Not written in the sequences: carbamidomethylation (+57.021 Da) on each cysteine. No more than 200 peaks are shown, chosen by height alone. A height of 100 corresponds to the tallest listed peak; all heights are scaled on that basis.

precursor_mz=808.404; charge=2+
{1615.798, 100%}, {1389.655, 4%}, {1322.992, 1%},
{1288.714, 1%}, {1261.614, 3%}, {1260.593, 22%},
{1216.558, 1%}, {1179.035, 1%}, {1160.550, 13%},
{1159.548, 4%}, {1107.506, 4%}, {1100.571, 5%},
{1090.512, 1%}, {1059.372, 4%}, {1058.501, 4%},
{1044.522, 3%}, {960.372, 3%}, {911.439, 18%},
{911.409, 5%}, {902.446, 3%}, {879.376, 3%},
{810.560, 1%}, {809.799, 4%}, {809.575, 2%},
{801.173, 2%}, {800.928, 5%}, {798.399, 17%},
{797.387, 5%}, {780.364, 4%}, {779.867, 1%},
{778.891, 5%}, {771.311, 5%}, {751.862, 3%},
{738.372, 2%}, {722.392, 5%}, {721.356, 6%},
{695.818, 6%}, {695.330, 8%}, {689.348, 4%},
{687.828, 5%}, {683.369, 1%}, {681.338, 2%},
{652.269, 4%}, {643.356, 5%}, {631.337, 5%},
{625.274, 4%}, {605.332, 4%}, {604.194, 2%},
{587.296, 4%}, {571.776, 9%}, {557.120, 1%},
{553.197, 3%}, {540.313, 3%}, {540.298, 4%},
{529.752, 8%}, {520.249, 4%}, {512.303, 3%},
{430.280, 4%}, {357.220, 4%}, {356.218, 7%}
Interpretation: LLETTFNDHDAALR, confident
PTMs: none | Bond coverage: 9 of 13 | Measured neutral mass: 1614.793 Da | Order taken from the database: D8-D10, A11-L13
Fragment matches: 430.280: y(4); 797.387: y(7); 911.439: y(8); 1058.501: y(9); 529.752: y(9)++; 1159.548: y(10); 1260.593: y(11); 1389.655: y(12); 695.330: y(12)++; 751.862: y(13)++; 356.218: b(3); 721.356: b(13)++; 780.364: y(7)-NH3; 571.776: y(10)-NH3++; 540.298: b(5)-H2O; 1615.798: precursor; 357.220: b(3) 13C

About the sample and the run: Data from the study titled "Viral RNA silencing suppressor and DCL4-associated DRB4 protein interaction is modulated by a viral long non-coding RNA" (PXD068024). Material from Nicotiana benthamiana was analysed. The sample: material: leaf; treatment: TurboID-EYFP-p14 (bait); extract: streptavidin enrichment of biotinylated proteins; dose: 200 µM biotin; time: 40 h post-infiltration plus 6 h biotin; method: timsTOF Pro 2, DDA. Digestion protease: trypsin.